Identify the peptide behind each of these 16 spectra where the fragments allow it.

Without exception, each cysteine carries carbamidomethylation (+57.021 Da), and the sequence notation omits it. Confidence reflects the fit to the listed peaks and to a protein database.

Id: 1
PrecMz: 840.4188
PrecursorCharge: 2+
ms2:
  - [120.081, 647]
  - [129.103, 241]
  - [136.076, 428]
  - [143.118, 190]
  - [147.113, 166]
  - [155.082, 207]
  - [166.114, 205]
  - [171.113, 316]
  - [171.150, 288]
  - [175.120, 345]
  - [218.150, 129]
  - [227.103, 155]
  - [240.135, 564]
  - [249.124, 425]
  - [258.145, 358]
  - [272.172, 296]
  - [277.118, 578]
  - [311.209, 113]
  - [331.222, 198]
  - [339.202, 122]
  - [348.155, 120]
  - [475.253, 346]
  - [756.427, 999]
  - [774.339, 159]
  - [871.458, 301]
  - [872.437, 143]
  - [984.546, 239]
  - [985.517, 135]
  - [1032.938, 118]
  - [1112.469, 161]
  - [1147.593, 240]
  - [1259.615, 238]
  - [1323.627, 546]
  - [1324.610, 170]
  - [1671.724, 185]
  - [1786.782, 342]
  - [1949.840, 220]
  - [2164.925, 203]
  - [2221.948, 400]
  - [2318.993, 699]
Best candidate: GLSVPELTQQM[Oxidation]FDAK (90%)
Elemental formula: C73H118N18O25S; Calculated mass: 1678.8236 Da; Species: Trypanosoma brucei; Neutral mass: 1678.823 Da; Order not shown by the fragments: G1-L2, P5-D13
Fragment assignments:
imm F	120.081
y1-H2O+	129.103
a2+	143.118
y1+	147.113
b2+	171.113
y2+	218.150
b3-H2O+	240.135
b3+	258.145
b4-H2O+	339.202
y11+	1323.627

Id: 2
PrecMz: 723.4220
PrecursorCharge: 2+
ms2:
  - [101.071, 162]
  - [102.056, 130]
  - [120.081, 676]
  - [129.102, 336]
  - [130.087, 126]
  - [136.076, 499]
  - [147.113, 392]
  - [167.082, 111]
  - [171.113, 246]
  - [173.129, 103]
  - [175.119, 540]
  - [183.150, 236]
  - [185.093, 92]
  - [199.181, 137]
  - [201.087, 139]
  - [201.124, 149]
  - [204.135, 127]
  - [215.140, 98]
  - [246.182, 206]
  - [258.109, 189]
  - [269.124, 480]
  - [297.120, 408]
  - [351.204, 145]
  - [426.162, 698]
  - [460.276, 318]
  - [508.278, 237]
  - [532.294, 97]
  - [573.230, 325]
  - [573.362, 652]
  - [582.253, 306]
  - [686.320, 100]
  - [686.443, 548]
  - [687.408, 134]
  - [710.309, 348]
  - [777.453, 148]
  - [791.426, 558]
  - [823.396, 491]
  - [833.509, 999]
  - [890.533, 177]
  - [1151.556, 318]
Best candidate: LGANSLLDIVVFGK (90%)
Elemental formula: C67H112N16O19; Calculated mass: 1444.8290 Da; Species: Trypanosoma brucei; Neutral mass: 1444.829 Da; Order not shown by the fragments: L1-G2, A3-L6, D8-V11
Fragment assignments:
imm F	120.081
y1-H2O+	129.102
y1-NH3+	130.087
y1+	147.113
b2+	171.113
y2+	204.135
y3+	351.204
y7+	777.453
y8+	890.533

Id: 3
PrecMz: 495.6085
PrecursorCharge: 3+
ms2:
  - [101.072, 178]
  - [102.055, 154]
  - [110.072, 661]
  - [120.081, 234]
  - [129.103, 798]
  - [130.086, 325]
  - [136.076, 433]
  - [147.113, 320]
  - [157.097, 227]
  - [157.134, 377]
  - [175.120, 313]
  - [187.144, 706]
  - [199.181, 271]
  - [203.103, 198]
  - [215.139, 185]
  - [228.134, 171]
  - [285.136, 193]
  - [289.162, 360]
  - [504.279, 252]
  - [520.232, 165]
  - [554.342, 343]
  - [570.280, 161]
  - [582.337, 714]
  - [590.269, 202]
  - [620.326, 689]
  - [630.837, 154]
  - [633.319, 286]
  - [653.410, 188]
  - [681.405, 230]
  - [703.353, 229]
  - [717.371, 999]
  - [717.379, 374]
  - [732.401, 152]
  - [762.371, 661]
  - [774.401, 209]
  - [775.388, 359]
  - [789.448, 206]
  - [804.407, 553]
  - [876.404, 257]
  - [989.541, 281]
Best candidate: GRPASLVSPPSTTSK (90%)
Elemental formula: C63H109N19O22; Calculated mass: 1483.7995 Da; Species: Trypanosoma brucei; Neutral mass: 1483.804 Da; Order not shown by the fragments: G1-L6, P10-S14
Fragment assignments:
y1-H2O+	129.103
y1-NH3+	130.086
y1+	147.113
a6+	554.342
b6+	582.337
y6+	620.326
a7+	653.410
b7+	681.405
y7+	717.379
y8+	804.407

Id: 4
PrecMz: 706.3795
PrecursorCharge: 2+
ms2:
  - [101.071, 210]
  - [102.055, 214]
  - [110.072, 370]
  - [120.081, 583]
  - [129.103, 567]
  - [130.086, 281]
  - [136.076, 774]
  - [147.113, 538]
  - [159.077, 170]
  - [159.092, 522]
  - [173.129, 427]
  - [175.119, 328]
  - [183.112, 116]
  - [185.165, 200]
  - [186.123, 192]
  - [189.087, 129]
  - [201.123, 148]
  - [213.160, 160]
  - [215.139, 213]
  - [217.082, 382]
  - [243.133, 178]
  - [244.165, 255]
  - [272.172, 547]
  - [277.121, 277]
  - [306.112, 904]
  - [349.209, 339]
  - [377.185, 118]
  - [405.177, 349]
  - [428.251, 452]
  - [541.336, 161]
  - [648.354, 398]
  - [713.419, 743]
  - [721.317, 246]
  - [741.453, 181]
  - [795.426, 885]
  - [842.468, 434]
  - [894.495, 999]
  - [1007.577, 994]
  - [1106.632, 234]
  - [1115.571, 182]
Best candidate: TGM[Oxidation]VLVFGEITTK (99%)
Elemental formula: C63H106N14O20S; Calculated mass: 1410.7429 Da; Neutral mass: 1410.744 Da; Order not shown by the fragments: T1-G2, G8-I10
Fragment assignments:
imm E	102.055
imm F	120.081
y1-H2O+	129.103
y1-NH3+	130.086
y1+	147.113
b2+	159.077
internal VL-CO	185.165
internal VL	213.160
internal IT	215.139
internal EI	243.133
b3+	306.112
y3+	349.209
a4+	377.185
b4+	405.177
y6+	648.354
y7+	795.426
y8+	894.495
y9+	1007.577
y10+	1106.632

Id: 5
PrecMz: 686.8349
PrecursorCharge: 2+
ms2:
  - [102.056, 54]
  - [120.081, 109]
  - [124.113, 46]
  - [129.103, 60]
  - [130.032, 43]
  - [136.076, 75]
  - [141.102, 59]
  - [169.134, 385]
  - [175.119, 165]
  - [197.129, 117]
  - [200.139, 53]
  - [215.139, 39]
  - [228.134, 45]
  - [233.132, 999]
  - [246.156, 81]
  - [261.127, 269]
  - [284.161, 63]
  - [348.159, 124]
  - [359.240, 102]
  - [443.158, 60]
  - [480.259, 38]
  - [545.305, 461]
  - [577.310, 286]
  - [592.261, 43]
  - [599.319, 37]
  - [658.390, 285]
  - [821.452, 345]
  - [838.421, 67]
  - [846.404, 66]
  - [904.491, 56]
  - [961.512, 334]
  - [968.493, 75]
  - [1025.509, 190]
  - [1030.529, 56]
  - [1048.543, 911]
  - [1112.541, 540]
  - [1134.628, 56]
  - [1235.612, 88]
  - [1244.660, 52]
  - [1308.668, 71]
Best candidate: M[Oxidation]ISGM[Oxidation]YLGEIAR (99%)
Elemental formula: C58H97N15O19S2; Calculated mass: 1371.6527 Da; Neutral mass: 1371.655 Da; Order not shown by the fragments: M1-I2, G8-E9
Fragment assignments:
imm E	102.056
imm Y	136.076
y1+	175.119
b2-CH4SO+	197.129
a2+	233.132
y2+	246.156
b2+	261.127
b3-CH4SO+	284.161
b3+	348.159
y3+	359.240
y5+	545.305
y6+	658.390
y7+	821.452
y8-CH4SO+	904.491
y9-CH4SO+	961.512
y8+	968.493
y9+	1025.509
y10-CH4SO+	1048.543
y10+	1112.541

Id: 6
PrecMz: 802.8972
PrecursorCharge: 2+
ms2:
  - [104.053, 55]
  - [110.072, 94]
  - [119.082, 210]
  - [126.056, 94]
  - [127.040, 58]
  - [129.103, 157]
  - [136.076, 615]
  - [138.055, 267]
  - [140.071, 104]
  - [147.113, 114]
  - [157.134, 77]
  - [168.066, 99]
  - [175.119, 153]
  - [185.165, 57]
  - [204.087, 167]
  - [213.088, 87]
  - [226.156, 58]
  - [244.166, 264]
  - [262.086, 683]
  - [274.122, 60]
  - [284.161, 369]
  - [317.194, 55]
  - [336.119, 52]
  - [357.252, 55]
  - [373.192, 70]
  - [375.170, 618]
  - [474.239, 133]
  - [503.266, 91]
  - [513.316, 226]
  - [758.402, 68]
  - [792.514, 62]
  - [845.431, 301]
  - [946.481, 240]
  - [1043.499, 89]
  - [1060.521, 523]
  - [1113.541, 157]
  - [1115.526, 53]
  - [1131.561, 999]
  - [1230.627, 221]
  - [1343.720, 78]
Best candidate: TCLVANTSNMPVAAR (99%)
Elemental formula: C65H113N21O22S2; Calculated mass: 1603.7810 Da; Species: Trypanosoma brucei; Neutral mass: 1603.780 Da; Order not shown by the fragments: T1-C2, N9-M10, P11-V12
Fragment assignments:
imm M	104.053
y1+	175.119
b2+	262.086
internal CL	274.122
y3+	317.194
internal CLV	373.192
b3+	375.170
b4+	474.239
y5+	513.316
y7+	758.402
y8+	845.431
y9+	946.481
y10-NH3+	1043.499
y10+	1060.521
y11-H2O+	1113.541
y11+	1131.561
y12+	1230.627
y13+	1343.720

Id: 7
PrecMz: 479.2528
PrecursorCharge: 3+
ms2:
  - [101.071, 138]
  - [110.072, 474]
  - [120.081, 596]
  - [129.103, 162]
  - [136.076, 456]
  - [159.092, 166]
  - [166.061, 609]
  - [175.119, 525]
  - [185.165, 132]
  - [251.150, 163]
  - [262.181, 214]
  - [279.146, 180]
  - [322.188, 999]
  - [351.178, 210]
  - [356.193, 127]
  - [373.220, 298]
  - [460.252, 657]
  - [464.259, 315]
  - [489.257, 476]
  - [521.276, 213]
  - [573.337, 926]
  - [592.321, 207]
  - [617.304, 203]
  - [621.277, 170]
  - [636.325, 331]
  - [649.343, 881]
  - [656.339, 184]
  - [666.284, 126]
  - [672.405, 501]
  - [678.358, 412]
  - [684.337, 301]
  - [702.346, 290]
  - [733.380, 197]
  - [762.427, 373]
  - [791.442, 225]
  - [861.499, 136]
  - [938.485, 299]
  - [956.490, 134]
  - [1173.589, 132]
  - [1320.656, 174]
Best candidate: ITPSVVAFTDTER (60%); other (40%)
Neutral mass: 1434.737 Da
Fragment assignments:
imm F	120.081
y1+	175.119
y5+	621.277

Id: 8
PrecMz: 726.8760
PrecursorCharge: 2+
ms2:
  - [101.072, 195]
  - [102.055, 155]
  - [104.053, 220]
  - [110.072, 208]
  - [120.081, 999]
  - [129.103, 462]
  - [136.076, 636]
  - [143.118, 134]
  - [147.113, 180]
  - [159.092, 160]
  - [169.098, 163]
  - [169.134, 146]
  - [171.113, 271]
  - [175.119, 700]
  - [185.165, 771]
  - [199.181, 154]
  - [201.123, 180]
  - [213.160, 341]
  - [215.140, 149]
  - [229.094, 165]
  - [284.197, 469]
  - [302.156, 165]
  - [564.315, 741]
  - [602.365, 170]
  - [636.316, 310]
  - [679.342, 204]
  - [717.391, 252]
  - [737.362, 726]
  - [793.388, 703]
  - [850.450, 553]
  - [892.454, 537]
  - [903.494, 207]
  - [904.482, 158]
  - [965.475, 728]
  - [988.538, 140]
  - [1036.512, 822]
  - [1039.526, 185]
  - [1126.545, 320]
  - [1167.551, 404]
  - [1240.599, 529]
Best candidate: IVNSFVNDLFER (99%)
Elemental formula: C66H101N17O20; Calculated mass: 1451.7409 Da; Neutral mass: 1451.737 Da; Order not shown by the fragments: I1-V2, L9-E11
Fragment assignments:
imm E	102.055
imm F	120.081
y1+	175.119
a2+	185.165
b2+	213.160
y4+	564.315
y5+	679.342
y6+	793.388
y7+	892.454
y8+	1039.526
y9+	1126.545
y10+	1240.599

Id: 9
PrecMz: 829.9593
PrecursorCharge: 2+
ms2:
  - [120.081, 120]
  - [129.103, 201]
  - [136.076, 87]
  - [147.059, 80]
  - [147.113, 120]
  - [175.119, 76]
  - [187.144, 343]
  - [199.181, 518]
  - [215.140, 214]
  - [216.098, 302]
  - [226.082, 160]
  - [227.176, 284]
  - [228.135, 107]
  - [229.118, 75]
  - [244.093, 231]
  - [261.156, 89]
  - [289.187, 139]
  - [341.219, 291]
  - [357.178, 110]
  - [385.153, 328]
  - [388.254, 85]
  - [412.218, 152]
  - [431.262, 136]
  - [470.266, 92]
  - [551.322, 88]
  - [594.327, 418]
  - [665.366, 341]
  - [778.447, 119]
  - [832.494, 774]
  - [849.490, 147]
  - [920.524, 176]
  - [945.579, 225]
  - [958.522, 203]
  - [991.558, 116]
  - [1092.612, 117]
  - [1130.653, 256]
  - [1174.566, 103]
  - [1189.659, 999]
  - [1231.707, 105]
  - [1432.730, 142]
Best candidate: IINEPTAAAIAYGLNK (99%)
Elemental formula: C75H123N19O23; Calculated mass: 1657.9039 Da; Species: Trypanosoma brucei; Neutral mass: 1657.904 Da; Order not shown by the fragments: G13-L14
Fragment assignments:
y1-H2O+	129.103
imm Y	136.076
y1+	147.113
a2+	199.181
internal NE-CO	216.098
internal NE-H2O	226.082
b2+	227.176
internal IN	228.135
internal NE	244.093
y2+	261.156
b3+	341.219
internal INE	357.178
internal PTAAA	412.218
y4+	431.262
b4+	470.266
y5+	594.327
y6+	665.366
y7+	778.447
y8+	849.490
y9+	920.524
y10+	991.558
y11+	1092.612
y12+	1189.659

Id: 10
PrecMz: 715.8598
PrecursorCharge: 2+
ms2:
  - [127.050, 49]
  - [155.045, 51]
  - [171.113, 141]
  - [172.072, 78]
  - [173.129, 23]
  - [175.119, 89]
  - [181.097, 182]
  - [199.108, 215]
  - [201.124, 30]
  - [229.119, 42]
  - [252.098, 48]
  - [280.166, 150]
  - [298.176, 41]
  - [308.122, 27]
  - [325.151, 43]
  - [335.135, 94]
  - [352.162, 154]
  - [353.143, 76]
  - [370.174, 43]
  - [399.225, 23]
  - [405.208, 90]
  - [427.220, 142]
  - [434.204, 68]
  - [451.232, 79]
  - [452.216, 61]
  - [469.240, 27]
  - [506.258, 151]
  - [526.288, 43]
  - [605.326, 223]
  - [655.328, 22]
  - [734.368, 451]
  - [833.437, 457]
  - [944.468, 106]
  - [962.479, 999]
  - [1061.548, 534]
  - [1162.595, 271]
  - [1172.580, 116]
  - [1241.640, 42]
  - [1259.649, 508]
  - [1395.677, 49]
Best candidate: GNPTVEVEVTTER (99%)
Elemental formula: C59H99N17O24; Calculated mass: 1429.7049 Da; Species: Trypanosoma brucei; Neutral mass: 1429.705 Da; Order not shown by the fragments: G1-N2, T11-E12
Fragment assignments:
b2-NH3+	155.045
internal PT-CO	171.113
b2+	172.072
internal TV-CO	173.129
y1+	175.119
internal PT-H2O	181.097
internal PT	199.108
internal TV	201.124
internal VE	229.119
b3-NH3+	252.098
internal PTV-H2O	280.166
internal PTV	298.176
b4-H2O+	352.162
b4-NH3+	353.143
b4+	370.174
y3+	405.208
internal PTVE	427.220
b5-H2O+	451.232
b5-NH3+	452.216
b5+	469.240
y4+	506.258
internal PTVEV	526.288
y5+	605.326
internal PTVEVE	655.328
y6+	734.368
y7+	833.437
y8-H2O+	944.468
y8+	962.479
y9+	1061.548
y10+	1162.595
y11-H2O+	1241.640
y11+	1259.649

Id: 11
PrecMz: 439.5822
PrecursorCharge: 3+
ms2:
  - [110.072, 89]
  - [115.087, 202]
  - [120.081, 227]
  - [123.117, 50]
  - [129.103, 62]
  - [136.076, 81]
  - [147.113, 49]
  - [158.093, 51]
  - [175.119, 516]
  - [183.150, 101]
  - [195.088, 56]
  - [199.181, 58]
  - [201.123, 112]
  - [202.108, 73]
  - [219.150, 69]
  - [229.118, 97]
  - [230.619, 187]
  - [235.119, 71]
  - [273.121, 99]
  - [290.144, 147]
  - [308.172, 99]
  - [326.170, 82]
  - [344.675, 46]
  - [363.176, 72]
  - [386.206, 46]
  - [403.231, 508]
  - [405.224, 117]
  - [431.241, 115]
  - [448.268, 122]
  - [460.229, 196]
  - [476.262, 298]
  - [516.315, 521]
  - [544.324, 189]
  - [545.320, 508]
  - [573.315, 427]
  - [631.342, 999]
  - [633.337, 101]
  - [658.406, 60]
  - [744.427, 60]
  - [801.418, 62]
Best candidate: APHGIPIDLLDR (99%)
Elemental formula: C59H97N17O17; Calculated mass: 1315.7248 Da; Species: Trypanosoma brucei; Neutral mass: 1315.725 Da; Order not shown by the fragments: A1-G4
Fragment assignments:
imm H	110.072
y1-NH3+	158.093
y1+	175.119
internal HG	195.088
internal ID-CO	201.123
internal ID	229.118
internal PH	235.119
y2-NH3+	273.121
y2+	290.144
internal HGI	308.172
internal PID	326.170
b4+	363.176
y3-NH3+	386.206
y3+	403.231
internal PHGI	405.224
a5+	448.268
b5+	476.262
y4+	516.315
a6+	545.320
b6+	573.315
y5+	631.342
y6+	744.427

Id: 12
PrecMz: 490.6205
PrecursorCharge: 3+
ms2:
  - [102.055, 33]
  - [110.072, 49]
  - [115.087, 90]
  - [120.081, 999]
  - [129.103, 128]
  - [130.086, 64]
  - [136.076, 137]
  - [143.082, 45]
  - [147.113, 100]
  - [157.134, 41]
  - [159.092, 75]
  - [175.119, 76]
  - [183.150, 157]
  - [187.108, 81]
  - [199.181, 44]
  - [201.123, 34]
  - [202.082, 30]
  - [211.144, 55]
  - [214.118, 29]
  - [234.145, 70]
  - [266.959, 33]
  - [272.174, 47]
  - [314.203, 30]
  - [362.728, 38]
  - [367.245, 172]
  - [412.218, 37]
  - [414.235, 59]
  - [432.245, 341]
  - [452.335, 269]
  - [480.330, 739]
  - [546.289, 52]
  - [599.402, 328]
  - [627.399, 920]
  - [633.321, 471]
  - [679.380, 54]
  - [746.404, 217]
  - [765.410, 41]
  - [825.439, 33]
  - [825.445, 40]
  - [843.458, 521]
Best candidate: RPIIFPLSNPTSK (99%)
Elemental formula: C68H112N18O18; Calculated mass: 1468.8402 Da; Species: Trypanosoma brucei; Neutral mass: 1468.840 Da; Order not shown by the fragments: R1-I3, P10-T11
Fragment assignments:
imm F	120.081
y1-H2O+	129.103
y1-NH3+	130.086
y1+	147.113
b3-H2O++	175.119
internal PI-CO	183.150
internal LS	201.123
internal SN	202.082
internal PI	211.144
y2+	234.145
b5++	314.203
b6++	362.728
b3+	367.245
internal PLSN	412.218
y4-H2O+	414.235
y4+	432.245
a4+	452.335
b4+	480.330
y5+	546.289
a5+	599.402
b5+	627.399
y6+	633.321
y7+	746.404
y8-H2O+	825.445
y8+	843.458

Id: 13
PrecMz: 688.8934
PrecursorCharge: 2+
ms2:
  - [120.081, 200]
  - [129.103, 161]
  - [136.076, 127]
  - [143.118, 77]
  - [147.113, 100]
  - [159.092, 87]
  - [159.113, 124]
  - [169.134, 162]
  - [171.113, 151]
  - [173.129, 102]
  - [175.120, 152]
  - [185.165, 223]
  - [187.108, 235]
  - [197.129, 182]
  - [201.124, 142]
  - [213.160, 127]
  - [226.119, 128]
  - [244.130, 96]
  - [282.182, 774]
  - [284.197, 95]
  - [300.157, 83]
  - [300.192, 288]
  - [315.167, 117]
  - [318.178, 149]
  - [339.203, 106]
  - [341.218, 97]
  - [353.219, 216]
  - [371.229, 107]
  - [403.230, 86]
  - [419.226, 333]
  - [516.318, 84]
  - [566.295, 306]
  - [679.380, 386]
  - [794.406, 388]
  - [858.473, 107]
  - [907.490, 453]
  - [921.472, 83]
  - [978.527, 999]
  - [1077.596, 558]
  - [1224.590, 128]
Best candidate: VSIVALDIFTGNK (99%)
Elemental formula: C63H105N15O19; Calculated mass: 1375.7711 Da; Species: Trypanosoma brucei; Neutral mass: 1375.772 Da; Order not shown by the fragments: V1-S2, G11-N12
Fragment assignments:
imm F	120.081
y1-H2O+	129.103
internal VA-CO	143.118
y1+	147.113
a2+	159.113
internal VA	171.113
internal SI-CO	173.129
internal IV-CO	185.165
b2+	187.108
internal SI	201.124
internal IV	213.160
y2-NH3+	244.130
b3-H2O+	282.182
internal IVA	284.197
internal ALD	300.157
b3+	300.192
y3+	318.178
internal SIVA	371.229
y4+	419.226
y5+	566.295
y6+	679.380
y7+	794.406
y8+	907.490
y9+	978.527
y10+	1077.596

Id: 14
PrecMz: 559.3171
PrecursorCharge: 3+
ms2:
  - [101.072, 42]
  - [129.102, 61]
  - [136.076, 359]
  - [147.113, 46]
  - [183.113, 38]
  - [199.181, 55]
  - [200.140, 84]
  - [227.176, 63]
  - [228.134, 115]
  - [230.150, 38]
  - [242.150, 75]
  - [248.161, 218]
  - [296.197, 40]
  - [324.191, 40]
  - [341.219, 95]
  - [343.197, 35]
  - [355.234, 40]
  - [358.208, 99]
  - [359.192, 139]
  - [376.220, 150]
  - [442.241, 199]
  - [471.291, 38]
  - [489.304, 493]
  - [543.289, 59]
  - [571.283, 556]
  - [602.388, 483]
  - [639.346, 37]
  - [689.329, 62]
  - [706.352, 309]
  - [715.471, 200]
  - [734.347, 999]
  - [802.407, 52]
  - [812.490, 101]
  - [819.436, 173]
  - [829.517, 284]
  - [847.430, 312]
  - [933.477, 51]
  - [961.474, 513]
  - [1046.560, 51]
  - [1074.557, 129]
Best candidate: GRIDEYLNLLLQTK (99%)
Elemental formula: C75H126N20O23; Calculated mass: 1674.9305 Da; Species: Trypanosoma brucei; Neutral mass: 1674.929 Da; Order not shown by the fragments: G1-D4
Fragment assignments:
imm Q	101.072
y1-H2O+	129.102
imm Y	136.076
y1+	147.113
internal LL-CO	199.181
internal LN-CO	200.140
internal LL	227.176
internal LN	228.134
y2-H2O+	230.150
internal LQ	242.150
y2+	248.161
internal LNL	341.219
internal LQT	343.197
internal LLQ	355.234
y3-H2O+	358.208
y3-NH3+	359.192
y3+	376.220
b4+	442.241
y4-H2O+	471.291
y4+	489.304
a5+	543.289
b5+	571.283
y5+	602.388
a6+	706.352
y6+	715.471
b6+	734.347
y7-NH3+	812.490
a7+	819.436
y7+	829.517
b7+	847.430
a8+	933.477
b8+	961.474
a9+	1046.560
b9+	1074.557

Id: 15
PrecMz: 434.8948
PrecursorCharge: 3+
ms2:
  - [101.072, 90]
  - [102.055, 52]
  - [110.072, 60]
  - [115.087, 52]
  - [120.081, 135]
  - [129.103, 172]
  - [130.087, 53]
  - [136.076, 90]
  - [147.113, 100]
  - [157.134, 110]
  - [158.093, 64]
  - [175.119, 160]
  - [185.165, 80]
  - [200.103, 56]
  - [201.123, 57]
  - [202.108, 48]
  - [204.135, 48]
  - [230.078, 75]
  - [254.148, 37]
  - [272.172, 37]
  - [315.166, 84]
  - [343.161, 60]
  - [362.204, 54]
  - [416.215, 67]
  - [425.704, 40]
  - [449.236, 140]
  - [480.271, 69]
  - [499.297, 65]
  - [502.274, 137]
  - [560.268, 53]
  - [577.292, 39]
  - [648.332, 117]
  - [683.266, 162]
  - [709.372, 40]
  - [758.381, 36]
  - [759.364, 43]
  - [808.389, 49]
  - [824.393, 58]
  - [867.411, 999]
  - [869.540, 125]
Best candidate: GGDIIAQAQSGTGK (99%)
Elemental formula: C53H91N17O21; Calculated mass: 1301.6575 Da; Species: Trypanosoma brucei; Neutral mass: 1301.663 Da; Order not shown by the fragments: G1-D3, I5-Q7, G11-T12
Fragment assignments:
imm Q	101.072
y1-H2O+	129.103
y1-NH3+	130.087
y1+	147.113
y2+	204.135
b3+	230.078
a4+	315.166
b4+	343.161
y4+	362.204
y5+	449.236
y6-NH3+	560.268
y6+	577.292
y7+	648.332
y8-H2O+	758.381
y8-NH3+	759.364

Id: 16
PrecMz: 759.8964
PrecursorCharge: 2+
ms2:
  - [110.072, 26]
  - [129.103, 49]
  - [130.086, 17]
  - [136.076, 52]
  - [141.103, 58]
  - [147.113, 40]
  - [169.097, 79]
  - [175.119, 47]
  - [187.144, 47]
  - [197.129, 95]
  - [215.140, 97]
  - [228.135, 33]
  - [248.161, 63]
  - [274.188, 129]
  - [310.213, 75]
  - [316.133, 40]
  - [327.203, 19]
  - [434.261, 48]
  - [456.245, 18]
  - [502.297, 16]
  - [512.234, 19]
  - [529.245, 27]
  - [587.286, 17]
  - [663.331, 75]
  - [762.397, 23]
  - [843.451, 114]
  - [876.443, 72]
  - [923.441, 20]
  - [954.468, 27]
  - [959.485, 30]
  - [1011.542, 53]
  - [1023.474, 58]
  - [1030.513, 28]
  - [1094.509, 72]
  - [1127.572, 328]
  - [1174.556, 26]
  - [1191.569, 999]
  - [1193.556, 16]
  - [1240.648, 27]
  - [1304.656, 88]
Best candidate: LTIPAM[Oxidation]NVNDSVTK (99%)
Elemental formula: C64H111N17O23S; Calculated mass: 1517.7759 Da; Species: Trypanosoma brucei; Neutral mass: 1517.778 Da; Order not shown by the fragments: L1-T2, N9-D10, S11-V12
Fragment assignments:
y1-H2O+	129.103
y1-NH3+	130.086
internal PA-CO	141.103
y1+	147.113
internal PA	169.097
a2+	187.144
b2-H2O+	197.129
b2+	215.140
y2+	248.161
b3-H2O+	310.213
internal PAM[Oxidation]	316.133
y4+	434.261
internal PAM[Oxidation]NV	529.245
y11-H2O++	587.286
y6+	663.331
y7+	762.397
y8+	876.443
y9-CH4SO+	959.485
y9+	1023.474
y10-CH4SO+	1030.513
y10+	1094.509
y11-CH4SO+	1127.572
y11+	1191.569
y12-CH4SO+	1240.648
y12+	1304.656

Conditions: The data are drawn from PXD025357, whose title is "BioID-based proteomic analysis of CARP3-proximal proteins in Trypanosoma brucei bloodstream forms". Biological source: Trypanosoma brucei. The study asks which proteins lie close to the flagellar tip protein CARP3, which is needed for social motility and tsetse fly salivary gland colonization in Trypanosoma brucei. Protease used: trypsin. Instrument of acquisition: Q Exactive. Fragments with a clear isotope pattern were recalculated as singly charged ions.